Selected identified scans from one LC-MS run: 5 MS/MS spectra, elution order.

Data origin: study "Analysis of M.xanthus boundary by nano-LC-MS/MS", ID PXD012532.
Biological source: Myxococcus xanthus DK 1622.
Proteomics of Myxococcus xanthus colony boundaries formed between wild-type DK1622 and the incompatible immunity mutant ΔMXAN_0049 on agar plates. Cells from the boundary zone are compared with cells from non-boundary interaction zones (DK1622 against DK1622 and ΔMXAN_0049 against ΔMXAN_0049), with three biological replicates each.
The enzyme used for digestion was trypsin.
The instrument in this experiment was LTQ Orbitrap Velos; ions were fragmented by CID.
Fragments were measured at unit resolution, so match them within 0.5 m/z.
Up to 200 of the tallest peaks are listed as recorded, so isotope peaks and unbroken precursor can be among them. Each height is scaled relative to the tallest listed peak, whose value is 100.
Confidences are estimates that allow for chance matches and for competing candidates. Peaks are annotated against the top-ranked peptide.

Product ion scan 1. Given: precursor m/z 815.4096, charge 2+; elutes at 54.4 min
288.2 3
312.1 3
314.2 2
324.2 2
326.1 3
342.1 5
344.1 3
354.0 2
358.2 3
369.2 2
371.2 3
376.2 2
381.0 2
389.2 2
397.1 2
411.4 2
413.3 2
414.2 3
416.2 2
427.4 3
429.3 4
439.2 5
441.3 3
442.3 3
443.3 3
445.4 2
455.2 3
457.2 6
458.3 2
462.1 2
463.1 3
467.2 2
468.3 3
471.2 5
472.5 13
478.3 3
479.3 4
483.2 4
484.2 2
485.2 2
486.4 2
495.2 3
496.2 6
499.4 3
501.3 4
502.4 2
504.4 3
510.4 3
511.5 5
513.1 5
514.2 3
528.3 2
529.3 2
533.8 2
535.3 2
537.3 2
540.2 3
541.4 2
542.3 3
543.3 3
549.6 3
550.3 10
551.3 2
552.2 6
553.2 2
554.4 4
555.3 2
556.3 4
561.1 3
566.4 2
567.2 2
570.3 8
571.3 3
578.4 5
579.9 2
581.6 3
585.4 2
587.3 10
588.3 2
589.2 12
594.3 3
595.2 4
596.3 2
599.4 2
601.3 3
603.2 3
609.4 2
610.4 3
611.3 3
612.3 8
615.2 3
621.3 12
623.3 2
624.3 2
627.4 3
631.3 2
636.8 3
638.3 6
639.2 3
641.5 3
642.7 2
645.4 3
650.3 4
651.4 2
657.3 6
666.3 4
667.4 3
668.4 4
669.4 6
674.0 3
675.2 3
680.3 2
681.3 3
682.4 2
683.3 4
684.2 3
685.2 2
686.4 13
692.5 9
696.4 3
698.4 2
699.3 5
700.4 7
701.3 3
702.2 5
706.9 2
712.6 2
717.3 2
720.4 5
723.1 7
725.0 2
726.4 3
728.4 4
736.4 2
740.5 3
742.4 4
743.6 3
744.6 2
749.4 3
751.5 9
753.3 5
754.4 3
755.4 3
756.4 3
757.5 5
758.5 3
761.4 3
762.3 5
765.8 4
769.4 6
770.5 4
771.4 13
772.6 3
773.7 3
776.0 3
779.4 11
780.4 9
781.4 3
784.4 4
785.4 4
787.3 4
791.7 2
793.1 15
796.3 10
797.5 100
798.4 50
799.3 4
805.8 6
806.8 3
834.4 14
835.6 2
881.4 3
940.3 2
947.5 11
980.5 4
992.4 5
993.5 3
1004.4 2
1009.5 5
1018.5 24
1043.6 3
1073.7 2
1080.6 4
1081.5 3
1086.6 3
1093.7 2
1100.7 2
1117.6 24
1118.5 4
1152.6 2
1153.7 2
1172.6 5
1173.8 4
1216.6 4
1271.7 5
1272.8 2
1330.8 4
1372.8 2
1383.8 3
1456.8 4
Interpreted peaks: 376.2 [y(4)], 550.3 [y(6) +SS], 621.3 [y(7) +A], 834.4 [y(9) +NV], 947.5 [y(10) +L], 1018.5 [y(11) +A], 1117.6 [y(12) +V], 414.2 [b(4)], 612.3 [b(6) +VV], 683.3 [b(7) +A], 796.3 [b(8) +L], 1009.5 [b(10) +NV], 1080.6 [b(11) +A], 495.2 [b(5)-H2O], 496.2 [b(5)-NH3], 594.3 [b(6)-H2O], 595.2 [b(6)-NH3], 779.4 [b(8)-NH3], 485.2 [a(5)], 551.3 [y(6) 13C], 1081.5 [b(11) 13C], 1118.5 [y(12) 13C]
ID: NGQNVVALNVASSDGGK
Conf.: 99%
PTMs: none; Monoisotopic mass: 1628.8118 Da; Mass error: -4.4 ppm; Intensity explained: 18%; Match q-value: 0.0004; Protein's organism: Myxococcus xanthus

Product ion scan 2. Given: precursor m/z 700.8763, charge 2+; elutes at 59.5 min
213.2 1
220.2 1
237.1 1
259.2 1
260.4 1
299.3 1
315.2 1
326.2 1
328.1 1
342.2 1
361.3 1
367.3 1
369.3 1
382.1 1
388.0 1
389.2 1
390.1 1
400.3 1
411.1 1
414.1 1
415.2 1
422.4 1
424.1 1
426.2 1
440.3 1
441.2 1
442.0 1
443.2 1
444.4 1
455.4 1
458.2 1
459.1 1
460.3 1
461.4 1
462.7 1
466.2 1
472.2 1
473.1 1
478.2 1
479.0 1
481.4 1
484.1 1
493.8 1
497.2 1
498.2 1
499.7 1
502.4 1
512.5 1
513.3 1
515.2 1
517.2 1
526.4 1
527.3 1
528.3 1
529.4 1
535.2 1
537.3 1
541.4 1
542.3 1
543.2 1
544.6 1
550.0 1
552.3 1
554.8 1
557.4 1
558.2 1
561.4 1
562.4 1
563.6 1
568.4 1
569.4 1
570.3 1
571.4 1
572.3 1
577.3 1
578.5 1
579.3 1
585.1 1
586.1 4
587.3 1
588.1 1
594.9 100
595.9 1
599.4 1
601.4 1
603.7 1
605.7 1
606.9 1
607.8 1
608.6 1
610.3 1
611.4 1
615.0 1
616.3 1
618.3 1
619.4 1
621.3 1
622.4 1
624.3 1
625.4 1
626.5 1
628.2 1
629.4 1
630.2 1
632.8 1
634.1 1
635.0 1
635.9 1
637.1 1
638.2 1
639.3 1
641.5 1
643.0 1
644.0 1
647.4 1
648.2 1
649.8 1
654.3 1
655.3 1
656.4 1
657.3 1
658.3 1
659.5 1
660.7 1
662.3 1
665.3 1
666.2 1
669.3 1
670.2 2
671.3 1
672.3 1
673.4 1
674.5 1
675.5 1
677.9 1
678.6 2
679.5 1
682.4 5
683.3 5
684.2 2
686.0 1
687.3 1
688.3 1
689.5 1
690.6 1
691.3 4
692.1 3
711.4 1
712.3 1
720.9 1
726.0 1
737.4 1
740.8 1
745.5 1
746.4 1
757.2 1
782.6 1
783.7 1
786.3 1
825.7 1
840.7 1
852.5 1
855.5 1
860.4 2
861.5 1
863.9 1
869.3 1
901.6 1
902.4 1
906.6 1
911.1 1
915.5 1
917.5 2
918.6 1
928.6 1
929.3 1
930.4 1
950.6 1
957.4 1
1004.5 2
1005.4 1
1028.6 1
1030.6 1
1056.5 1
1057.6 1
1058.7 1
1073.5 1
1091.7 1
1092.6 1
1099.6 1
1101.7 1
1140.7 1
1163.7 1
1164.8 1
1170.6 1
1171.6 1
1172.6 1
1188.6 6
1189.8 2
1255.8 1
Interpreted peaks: 1004.5 [y(10)], 1188.6 [y(12) +PS], 594.9 [y(12)++], 586.1 [y(12)-H2O++], 691.3 [b(8)-H2O], 1005.4 [y(10) 13C], 1189.8 [y(12) 13C]
ID: LVPSSGPAMTAELK
Conf.: 90%
PTMs: none; Monoisotopic mass: 1399.7381 Da; Mass error: -0.0 ppm; Intensity explained: 51%; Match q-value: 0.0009; Protein's organism: Myxococcus xanthus

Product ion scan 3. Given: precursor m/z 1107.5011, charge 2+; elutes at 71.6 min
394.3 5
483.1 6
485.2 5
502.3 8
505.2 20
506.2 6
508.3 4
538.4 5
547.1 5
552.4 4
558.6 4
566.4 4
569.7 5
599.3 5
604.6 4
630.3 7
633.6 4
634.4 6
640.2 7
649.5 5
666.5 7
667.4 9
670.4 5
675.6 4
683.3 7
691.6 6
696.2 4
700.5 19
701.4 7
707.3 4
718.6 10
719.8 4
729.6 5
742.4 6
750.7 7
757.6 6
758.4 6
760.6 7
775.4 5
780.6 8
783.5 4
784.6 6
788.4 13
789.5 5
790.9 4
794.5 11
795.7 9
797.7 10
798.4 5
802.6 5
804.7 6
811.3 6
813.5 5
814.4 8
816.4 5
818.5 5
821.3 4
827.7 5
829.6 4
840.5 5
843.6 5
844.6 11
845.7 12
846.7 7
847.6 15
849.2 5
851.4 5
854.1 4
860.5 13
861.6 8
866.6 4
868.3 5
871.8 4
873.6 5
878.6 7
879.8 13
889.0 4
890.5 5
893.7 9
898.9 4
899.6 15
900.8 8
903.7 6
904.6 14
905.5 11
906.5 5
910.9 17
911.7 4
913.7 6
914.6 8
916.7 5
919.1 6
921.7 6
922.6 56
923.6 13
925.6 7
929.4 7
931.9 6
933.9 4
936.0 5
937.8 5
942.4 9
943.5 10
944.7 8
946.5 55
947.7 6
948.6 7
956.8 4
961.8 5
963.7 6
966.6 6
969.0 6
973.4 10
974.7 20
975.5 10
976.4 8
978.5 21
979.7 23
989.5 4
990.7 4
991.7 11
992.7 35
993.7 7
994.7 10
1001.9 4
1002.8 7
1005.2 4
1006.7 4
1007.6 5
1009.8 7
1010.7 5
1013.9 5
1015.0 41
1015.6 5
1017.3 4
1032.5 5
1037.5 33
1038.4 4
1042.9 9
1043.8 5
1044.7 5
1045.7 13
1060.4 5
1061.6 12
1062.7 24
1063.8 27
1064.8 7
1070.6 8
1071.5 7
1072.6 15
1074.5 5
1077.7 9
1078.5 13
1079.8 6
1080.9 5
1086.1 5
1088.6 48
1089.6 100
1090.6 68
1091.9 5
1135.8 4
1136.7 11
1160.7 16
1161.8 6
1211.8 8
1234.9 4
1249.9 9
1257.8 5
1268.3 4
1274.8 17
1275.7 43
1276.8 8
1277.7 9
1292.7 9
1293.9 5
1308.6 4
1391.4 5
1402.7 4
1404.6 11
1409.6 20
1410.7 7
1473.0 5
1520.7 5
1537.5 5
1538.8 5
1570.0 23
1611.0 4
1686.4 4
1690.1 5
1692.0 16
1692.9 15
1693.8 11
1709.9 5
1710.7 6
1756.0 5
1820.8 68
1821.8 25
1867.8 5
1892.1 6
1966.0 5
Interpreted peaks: 505.2 [y(5)], 707.3 [y(7) +SD], 794.5 [y(8) +S], 922.6 [y(9) +Q], 1037.5 [y(10) +D], 1409.6 [y(13) +C[Carbamidomethyl]LV], 1820.8 [y(16) +PWQ], 910.9 [y(16)++], 946.5 [y(17)++ +A], 1015.0 [y(18)++ +H], 394.3 [b(4)], 1078.5 [b(9)], 1292.7 [b(11) +VD], 788.4 [b(7)-NH3], 1060.4 [b(9)-H2O], 1275.7 [b(11)-NH3], 1402.7 [b(12)-H2O], 506.2 [y(5) 13C], 789.5 [b(7)-NH3 13C], 923.6 [y(9) 13C], 1038.4 [y(10) 13C], 1276.8 [b(11)-NH3 13C], 1293.9 [b(11) 13C], 1410.7 [y(13) 13C], 1821.8 [y(16) 13C]
ID: QGHAPWQC[Carbamidomethyl]LVDQSSDSSVGR
Conf.: 99%
PTMs: carbamidomethylation on C8; Monoisotopic mass: 2212.9920 Da; Mass error: -2.0 ppm; Intensity explained: 24%; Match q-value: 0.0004; Protein's organism: Myxococcus xanthus

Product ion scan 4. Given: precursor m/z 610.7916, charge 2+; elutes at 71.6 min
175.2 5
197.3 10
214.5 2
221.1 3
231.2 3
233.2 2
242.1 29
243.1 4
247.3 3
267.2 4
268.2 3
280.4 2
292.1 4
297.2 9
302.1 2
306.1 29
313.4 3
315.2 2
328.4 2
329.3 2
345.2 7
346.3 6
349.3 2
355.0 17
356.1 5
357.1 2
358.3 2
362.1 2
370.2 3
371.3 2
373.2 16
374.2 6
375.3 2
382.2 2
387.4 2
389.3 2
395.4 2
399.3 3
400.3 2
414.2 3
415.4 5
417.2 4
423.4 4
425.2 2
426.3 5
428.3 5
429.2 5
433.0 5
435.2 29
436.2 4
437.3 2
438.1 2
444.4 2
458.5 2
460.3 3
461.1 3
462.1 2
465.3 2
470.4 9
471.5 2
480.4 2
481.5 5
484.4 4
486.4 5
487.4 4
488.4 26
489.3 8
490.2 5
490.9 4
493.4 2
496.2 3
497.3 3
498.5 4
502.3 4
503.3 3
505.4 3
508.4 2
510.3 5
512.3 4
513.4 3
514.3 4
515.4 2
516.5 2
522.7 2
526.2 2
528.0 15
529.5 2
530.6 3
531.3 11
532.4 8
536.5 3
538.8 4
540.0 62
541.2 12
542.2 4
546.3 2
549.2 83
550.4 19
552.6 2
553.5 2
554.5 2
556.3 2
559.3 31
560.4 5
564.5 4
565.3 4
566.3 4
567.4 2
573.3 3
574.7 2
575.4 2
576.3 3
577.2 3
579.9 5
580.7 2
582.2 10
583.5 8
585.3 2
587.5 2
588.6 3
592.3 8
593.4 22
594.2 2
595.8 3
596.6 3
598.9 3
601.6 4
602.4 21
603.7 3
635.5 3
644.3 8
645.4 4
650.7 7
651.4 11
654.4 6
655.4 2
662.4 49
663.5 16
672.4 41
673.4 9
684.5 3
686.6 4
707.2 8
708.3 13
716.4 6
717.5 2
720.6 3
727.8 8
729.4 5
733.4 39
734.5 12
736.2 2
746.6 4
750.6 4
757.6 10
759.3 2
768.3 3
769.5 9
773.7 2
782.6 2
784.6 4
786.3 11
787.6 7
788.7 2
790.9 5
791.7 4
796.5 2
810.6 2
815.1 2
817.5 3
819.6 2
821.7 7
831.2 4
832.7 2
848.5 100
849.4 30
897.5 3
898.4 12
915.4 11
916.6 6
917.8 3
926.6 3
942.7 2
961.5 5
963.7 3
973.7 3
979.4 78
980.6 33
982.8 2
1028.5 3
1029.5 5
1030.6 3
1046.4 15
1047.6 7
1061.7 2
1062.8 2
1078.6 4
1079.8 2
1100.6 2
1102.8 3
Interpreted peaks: 175.2 [y(1) +R], 306.1 [y(2) +M], 435.2 [y(3) +E], 549.2 [y(4) +N], 662.4 [y(5) +L], 733.4 [y(6) +A], 848.5 [y(7) +D], 979.4 [y(8) +M], 540.0 [y(9)++ +V], 242.1 [b(3) +AAV], 373.2 [b(4) +M], 488.4 [b(5) +D], 559.3 [b(6) +A], 672.4 [b(7) +L], 786.3 [b(8) +N], 915.4 [b(9) +E], 1046.4 [b(10) +M], 541.2 [b(6)-H2O], 768.3 [b(8)-H2O], 898.4 [b(9)-NH3], 1029.5 [b(10)-NH3], 345.2 [a(4)], 531.3 [y(4)-H2O or a(6)], 436.2 [y(3) 13C], 489.3 [b(5) 13C], 542.2 [b(6)-H2O 13C], 550.4 [y(4) 13C], 560.4 [b(6) 13C], 663.5 [y(5) 13C], 673.4 [b(7) 13C], 734.5 [y(6) 13C], 849.4 [y(7) 13C], 916.6 [b(9) 13C], 980.6 [y(8) 13C], 1030.6 [b(10)-NH3 13C], 1047.6 [b(10) 13C]
ID: AAVMDALNEMR
Conf.: 99%
PTMs: none; Monoisotopic mass: 1219.5689 Da; Mass error: -0.2 ppm; Intensity explained: 57%; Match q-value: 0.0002; Protein's organism: Myxococcus xanthus

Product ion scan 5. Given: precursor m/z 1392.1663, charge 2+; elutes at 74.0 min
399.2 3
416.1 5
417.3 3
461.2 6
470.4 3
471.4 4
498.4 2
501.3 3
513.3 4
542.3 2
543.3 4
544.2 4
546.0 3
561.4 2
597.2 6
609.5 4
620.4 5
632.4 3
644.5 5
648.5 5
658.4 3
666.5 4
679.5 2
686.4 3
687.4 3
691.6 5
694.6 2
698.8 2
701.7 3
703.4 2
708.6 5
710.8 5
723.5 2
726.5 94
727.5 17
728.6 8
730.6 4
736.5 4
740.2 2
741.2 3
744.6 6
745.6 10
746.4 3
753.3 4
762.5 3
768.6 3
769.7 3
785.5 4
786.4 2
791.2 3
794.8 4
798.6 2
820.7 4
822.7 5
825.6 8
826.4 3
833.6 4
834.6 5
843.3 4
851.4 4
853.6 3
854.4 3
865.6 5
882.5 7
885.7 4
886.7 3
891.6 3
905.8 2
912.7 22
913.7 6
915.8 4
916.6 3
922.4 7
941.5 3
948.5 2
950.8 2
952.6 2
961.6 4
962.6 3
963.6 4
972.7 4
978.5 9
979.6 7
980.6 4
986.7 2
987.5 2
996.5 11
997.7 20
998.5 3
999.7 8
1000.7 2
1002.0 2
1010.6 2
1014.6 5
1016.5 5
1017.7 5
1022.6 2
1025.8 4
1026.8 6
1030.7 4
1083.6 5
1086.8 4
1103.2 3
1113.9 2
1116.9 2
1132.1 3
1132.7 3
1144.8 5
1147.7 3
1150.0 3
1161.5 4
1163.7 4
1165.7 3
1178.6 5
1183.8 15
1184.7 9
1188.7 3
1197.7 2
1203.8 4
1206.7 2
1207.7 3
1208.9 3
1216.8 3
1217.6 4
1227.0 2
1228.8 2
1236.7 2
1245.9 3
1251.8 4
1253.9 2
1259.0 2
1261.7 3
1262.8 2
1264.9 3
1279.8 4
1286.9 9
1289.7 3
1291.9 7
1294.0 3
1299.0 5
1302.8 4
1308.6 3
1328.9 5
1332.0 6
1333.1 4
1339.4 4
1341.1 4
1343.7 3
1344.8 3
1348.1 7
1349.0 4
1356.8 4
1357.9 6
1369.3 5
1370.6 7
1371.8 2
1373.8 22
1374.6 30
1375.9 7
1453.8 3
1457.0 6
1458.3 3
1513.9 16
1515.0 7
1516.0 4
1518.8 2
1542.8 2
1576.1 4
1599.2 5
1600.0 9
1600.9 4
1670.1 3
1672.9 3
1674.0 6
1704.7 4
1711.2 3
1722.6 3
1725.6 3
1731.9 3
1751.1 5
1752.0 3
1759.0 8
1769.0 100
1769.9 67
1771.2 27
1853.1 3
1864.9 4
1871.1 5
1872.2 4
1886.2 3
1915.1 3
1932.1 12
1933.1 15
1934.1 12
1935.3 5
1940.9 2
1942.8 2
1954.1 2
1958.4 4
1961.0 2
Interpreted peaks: 726.5 [y(7)], 825.6 [y(8) +V], 912.7 [y(9) +S], 1025.8 [y(10) +I], 1183.8 [y(12) +GT], 1513.9 [y(16)], 1769.0 [y(19) +PGT], 1932.1 [y(20) +Y], 679.5 [b(7)], 1014.6 [b(10) +TAY], 1600.0 [b(17)], 1871.1 [b(20) +GTI], 498.4 [y(5)-NH3], 708.6 [y(7)-H2O], 1165.7 [y(12)-H2O], 1915.1 [y(20)-NH3], 762.5 [b(8)-H2O], 833.6 [b(9)-H2O], 834.6 [b(9)-NH3], 996.5 [b(10)-H2O], 997.7 [b(10)-NH3], 1251.8 [b(13)-H2O], 1083.6 [a(11)], 727.5 [y(7) 13C], 826.4 [y(8) 13C], 913.7 [y(9) 13C], 998.5 [b(10)-NH3 13C], 1184.7 [y(12) 13C], 1515.0 [y(16) 13C], 1600.9 [b(17) 13C], 1769.9 [y(19) 13C], 1872.2 [b(20) 13C], 1933.1 [y(20) 13C]
ID: NSTTGAFTAYPGTGSADGTISVPNVPSGR as its M+1 isotope
Conf.: 90%
PTMs: none; Monoisotopic mass: 2781.3206 Da; Intensity explained: 41%